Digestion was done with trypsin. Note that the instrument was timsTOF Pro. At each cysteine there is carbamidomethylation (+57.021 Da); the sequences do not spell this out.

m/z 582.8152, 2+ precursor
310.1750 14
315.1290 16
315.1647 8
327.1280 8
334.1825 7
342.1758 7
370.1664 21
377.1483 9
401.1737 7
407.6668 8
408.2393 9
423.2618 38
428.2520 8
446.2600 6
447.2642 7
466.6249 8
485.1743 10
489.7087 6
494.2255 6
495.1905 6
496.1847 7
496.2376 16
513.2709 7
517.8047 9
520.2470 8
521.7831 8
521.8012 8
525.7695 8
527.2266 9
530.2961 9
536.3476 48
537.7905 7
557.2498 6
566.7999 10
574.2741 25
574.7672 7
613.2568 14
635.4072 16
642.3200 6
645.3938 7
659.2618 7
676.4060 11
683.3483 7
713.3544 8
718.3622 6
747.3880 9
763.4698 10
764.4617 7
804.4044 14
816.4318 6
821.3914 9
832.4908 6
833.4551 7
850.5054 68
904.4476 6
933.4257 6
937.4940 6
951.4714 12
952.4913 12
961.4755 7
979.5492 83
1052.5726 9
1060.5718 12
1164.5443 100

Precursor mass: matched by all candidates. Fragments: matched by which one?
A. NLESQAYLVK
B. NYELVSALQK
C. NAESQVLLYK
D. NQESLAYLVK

Option C. How many b and y ions match? 1 for A, 2 for B, 8 for C and 0 for D.

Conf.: confident
Annotated peaks:
- y2, 310.1750
- y3, 423.2618
- y4, 536.3476
- y5, 635.4072
- y6, 763.4698
- y7, 850.5054
- y8, 979.5492
- b3, 315.1290
- y7-H2O, 832.4908
- int SQV, 315.1647
- int SQVL, 428.2520